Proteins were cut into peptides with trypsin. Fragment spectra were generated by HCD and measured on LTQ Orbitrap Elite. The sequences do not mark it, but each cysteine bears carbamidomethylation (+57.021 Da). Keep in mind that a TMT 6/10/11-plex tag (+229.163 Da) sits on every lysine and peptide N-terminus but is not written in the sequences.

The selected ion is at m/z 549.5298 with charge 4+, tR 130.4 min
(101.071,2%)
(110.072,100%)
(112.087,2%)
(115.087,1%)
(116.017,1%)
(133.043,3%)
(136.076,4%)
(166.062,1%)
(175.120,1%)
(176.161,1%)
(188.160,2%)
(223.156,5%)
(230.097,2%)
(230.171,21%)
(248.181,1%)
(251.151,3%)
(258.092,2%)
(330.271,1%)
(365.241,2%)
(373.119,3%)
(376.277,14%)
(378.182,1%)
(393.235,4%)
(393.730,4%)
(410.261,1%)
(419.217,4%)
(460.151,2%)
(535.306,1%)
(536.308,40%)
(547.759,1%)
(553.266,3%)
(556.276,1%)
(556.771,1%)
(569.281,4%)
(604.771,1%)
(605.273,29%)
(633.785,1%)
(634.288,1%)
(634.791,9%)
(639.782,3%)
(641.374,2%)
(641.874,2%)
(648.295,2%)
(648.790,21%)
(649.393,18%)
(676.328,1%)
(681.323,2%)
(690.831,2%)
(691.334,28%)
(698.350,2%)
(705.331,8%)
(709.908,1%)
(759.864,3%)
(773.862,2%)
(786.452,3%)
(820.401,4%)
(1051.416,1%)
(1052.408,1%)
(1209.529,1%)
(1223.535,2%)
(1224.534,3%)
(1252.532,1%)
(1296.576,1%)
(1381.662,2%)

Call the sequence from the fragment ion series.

From precursor m/z 549.5298 and charge 4+, the neutral mass comes to 2194.090 Da.

y ladder, starting at 19.018 for water plus a proton, read from the C-terminus:
y1 376.277: +357.259 = K(+229.16)
y2 536.308: +160.031 = C(+57.02)
y3 649.393: +113.085 = L/I
y4 786.452: +137.059 = H
Going from the last y ion to the whole peptide (MH+): 1408.65 = a gap, left open

b ladder, read from the N-terminal end, beginning with a proton (1.007):
b1 393.235: +392.228 = Y with the terminal +229.16
b2 553.266: +160.031 = C(+57.02)
b3 681.323: +128.057 = Q
b(n) 1209.529: +528.206 = a gap, left open
b(n) 1296.576: +87.047 = S

Across the two ladders, b 1296.576 to the complement of y 786.452: 113.08 = L/I

Result: YCQ<528.206>SLHLCK, incomplete where a mass is shown. L = Leu or Ile.

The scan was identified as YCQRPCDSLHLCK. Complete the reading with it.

528.206 = RPC[Carbamidomethyl]D (calculated 528.211)
Whole peptide: calculated 2194.085 Da, measured 2194.090.

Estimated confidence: 99%
Identified fragments: 376.277 = y1, 536.308 = y2, 649.393 = y3, 786.452 = y4, 393.730 = y4^2, 393.235 = b1, 553.266 = b2, 681.323 = b3, 419.217 = b4^2, 547.759 = b6^2, 1209.529 = b7, 605.273 = b7^2, 1296.576 = b8, 648.790 = b8^2, 705.331 = b9^2, 773.862 = b10^2, 820.401 = b4-17, 639.782 = b8-18^2, 365.241 = a1, 223.156 = internal LH-28, 230.097 = internal PC-28, 251.151 = internal LH, 258.092 = internal PC, 373.119 = internal PCD, 460.151 = internal PCDS, 101.071 = imm Q, 110.072 = imm H, 112.087 = imm R-17, 133.043 = imm C(cam), 136.076 = imm Y, 230.171 = intact tag